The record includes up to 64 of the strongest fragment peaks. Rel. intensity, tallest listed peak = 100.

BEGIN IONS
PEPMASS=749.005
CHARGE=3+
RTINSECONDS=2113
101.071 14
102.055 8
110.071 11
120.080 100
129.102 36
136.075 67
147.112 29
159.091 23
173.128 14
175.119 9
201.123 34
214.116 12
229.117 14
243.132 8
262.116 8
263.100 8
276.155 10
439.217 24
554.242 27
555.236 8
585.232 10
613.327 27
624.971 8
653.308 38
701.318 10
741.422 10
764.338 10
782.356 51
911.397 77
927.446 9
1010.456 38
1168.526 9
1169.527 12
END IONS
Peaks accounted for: 120.080 [immonium F] | 911.397 [y7] | 136.075 [immonium Y] | 782.356 [y6] | 1010.456 [y8] | 653.308 [y5] | 129.102 [y1-H2O] | 201.123 [internal-TV] | 147.112 [y1] | 554.242 [y4] | 439.217 [y3] | 173.128 [internal-TV-CO] | 229.117 [internal-VE] | 1169.527 [y10 M+1] | 214.116 [b2] | 701.318 [b7] | 276.155 [y2] | 764.338 [y6-H2O] | 1168.526 [y10] | 262.116 [internal-FN] | 102.055 [immonium E] | 263.100 [internal-DF]
Candidate peptides:
- VNDGPFADFNGTVEEVDYEK [firm, 99%]
Chemical formula: C99H141N23O37 | Calculated monoisotopic mass: 2243.9859 Da | Share of listed intensity explained: 82% | Backbone bonds with an ion: 11 of 19 | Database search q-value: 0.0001 | Residues whose order the peaks leave open: V1-N2, D3-A7, D8-N10, G11-T12

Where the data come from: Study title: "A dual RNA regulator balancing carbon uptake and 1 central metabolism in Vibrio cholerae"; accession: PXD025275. The sample under study is from Vibrio cholerae O1 biovar El Tor str. N16961. Co-immunoprecipitation proteomics to identify proteins binding the small protein VcdP in Vibrio cholerae. Wild-type cells carrying an empty vector control or a SPA-tagged VcdP over-expression plasmid were pulled down with anti-FLAG antibody, in three replicates each. The sample: material: cell lysate immunoprecipitate; genotype: wild type with SPA-tagged vcdP over-expression plasmid; treatment: anti-FLAG pull-down; medium: LB; time: mid-log phase. The digest was prepared with trypsin. For these measurements the instrument was Q Exactive Plus and fragmentation was done by HCD.